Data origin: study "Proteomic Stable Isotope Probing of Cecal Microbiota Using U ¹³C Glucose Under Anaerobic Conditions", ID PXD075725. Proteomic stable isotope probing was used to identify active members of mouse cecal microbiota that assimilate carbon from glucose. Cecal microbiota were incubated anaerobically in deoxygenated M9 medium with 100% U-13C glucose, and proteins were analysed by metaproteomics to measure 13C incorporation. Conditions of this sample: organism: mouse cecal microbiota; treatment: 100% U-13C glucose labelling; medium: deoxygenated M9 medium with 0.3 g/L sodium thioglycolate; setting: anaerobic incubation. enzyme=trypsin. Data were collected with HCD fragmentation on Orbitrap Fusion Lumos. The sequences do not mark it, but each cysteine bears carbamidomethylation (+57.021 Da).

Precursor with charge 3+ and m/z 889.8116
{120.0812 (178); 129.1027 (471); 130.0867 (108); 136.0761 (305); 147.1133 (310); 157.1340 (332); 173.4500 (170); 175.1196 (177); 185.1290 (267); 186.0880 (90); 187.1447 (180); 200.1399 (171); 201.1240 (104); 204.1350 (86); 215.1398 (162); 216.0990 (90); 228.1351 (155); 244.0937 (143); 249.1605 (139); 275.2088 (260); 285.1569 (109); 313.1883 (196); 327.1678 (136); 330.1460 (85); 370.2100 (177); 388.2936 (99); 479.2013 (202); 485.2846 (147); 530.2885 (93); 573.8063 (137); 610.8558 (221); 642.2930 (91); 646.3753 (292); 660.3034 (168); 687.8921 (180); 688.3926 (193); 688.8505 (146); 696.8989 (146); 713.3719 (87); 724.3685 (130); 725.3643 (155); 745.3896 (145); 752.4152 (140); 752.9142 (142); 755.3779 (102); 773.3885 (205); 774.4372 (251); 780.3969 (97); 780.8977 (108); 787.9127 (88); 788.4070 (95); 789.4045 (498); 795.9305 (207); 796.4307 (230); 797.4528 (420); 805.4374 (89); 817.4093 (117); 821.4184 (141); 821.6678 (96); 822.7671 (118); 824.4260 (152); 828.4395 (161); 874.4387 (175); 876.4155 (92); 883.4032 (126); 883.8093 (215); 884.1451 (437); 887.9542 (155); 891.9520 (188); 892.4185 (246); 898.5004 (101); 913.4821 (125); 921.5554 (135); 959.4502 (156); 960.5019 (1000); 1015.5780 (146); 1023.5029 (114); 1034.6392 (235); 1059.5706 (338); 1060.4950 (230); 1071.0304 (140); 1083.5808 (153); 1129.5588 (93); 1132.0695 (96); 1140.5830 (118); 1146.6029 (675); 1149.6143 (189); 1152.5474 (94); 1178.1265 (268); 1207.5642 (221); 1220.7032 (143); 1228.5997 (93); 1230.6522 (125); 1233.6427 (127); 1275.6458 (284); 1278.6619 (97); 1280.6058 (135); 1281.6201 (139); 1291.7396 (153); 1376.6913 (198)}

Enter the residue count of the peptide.
Residue count: 25.

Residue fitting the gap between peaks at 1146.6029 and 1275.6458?
Delta = 129.0429; match: glutamate (E) (residue mass 129.0426).

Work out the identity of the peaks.
y1 +K 147.1133
y2 +K 275.2088
y3 +I 388.2936
y5 +EE 646.3753
y6 +Q 774.4372
y8 +AD 960.5019
y9 +V 1059.5706
y9++ 530.2885
y10 +S 1146.6029
y10++ 573.8063
y11 +E 1275.6458
y12 +T 1376.6913
y12++ 688.8505
y13++ +A 724.3685
y15++ +GE 817.4093
y21++ 1149.6143
y22++ +G 1178.1265
y23+++ +Q 828.4395
b2 +AL 185.1290
b3 +Q 313.1883
b4 +G 370.2100
b9 921.5554
b10 +I 1034.6392
b12 +GE 1220.7032
b12++ 610.8558
b13 +A 1291.7396
b14++ +T 696.8989
b22++ 1140.5830
y1-H2O 129.1027
y1-NH3 130.0867
y23-NH3++ 1233.6427
b14-H2O++ 687.8921
b15-H2O++ 752.4152
b16-H2O++ 795.9305
b22-NH3++ 1132.0695
a2 157.1340
p-H2O+++ 883.8093
p-NH3+++ 884.1451
internal-QG 186.0880
internal-LN-CO 200.1399
internal-DQ-CO 216.0990
internal-LN 228.1351
internal-DQ 244.0937
internal-NIG 285.1569
b14-H2O++ M+1 688.3926
b15-H2O++ M+1 752.9142
b16-H2O++ M+1 796.4307

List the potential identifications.
ALQGPVKLNIGEATESVADQEEIKK, confident